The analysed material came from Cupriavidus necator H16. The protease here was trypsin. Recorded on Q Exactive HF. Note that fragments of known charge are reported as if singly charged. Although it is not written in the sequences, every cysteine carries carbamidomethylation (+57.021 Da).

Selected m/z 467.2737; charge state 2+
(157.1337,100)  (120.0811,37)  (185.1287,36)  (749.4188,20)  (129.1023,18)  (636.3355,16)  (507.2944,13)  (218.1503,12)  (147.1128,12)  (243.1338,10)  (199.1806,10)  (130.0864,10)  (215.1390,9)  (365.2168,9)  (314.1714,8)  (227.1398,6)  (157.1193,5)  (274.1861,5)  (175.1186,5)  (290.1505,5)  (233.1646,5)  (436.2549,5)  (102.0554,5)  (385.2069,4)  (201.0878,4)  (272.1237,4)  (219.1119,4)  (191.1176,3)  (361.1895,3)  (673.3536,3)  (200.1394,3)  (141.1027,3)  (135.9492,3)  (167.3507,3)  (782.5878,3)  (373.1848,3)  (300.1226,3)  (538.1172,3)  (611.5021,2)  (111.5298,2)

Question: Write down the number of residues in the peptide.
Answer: 9 amino acid residues.

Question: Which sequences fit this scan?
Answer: {"ALLEAAFAK": "almost certain"}

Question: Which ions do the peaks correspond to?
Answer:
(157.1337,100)[a2]  (120.0811,37)[Imm-F]  (185.1287,36)[b2]  (749.4188,20)[y7]  (129.1023,18)[y1-18]  (636.3355,16)[y6]  (507.2944,13)[y5]  (218.1503,12)[y2]  (147.1128,12)[y1]  (243.1338,10)[int(LE)]  (199.1806,10)[n/a]  (130.0864,10)[y1-17]  (215.1390,9)[int(LE-28)]  (365.2168,9)[y3]  (314.1714,8)[int(LEA)]  (227.1398,6)[n/a]  (157.1193,5)[n/a]  (274.1861,5)[n/a]  (175.1186,5)[n/a]  (290.1505,5)[int(AAF)]  (233.1646,5)[n/a]  (436.2549,5)[y4]  (102.0554,5)[Imm-E]  (385.2069,4)[int(LEAA)]  (201.0878,4)[int(EA)]  (272.1237,4)[int(EAA)]  (219.1119,4)[int(AF)]  (191.1176,3)[int(AF-28)]  (361.1895,3)[int(AAFA)]  (673.3536,3)[n/a]  (200.1394,3)[y2-18]  (141.1027,3)[n/a]  (135.9492,3)[n/a]  (167.3507,3)[n/a]  (782.5878,3)[n/a]  (373.1848,3)[n/a]  (300.1226,3)[n/a]  (538.1172,3)[n/a]  (611.5021,2)[n/a]  (111.5298,2)[n/a]

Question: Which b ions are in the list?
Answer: b2.

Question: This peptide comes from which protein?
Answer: 2-oxoglutarate dehydrogenase E1 component (odhA, Q59106), residues 934 to 942.

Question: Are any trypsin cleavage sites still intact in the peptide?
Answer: No.

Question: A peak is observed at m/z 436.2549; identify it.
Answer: m/z 436.2549: y4, the last 4 residues (AFAK), charge 1+.